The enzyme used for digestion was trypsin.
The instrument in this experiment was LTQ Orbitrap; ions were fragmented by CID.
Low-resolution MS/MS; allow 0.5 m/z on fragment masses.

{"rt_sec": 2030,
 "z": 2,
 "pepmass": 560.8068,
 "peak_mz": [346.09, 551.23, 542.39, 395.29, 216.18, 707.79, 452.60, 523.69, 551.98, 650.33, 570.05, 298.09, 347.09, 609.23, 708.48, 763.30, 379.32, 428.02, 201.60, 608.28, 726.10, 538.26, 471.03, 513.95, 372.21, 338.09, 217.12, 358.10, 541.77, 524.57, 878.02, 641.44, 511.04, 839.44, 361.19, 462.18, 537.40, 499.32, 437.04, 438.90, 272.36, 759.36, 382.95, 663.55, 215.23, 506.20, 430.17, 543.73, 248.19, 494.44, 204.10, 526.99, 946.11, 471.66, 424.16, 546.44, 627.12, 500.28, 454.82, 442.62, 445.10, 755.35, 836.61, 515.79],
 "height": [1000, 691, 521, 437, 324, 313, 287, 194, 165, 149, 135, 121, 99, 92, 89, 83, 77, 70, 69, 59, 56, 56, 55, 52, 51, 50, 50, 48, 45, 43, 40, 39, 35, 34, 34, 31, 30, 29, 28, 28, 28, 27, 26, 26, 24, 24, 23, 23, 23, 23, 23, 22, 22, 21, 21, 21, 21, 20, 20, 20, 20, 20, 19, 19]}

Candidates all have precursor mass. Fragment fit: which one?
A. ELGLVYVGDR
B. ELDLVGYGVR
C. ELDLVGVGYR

Answer: C
Compare the matched b and y ions: 5 for A, 10 for B and 13 for C.

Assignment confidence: 0.99
Matched peaks: 338.09: y2; 395.29: y3; 551.23: y5; 650.33: y6; 763.30: y7; 358.10: b3; 471.03: b4; 570.05: b5; 627.12: b6; 609.23: b6-H2O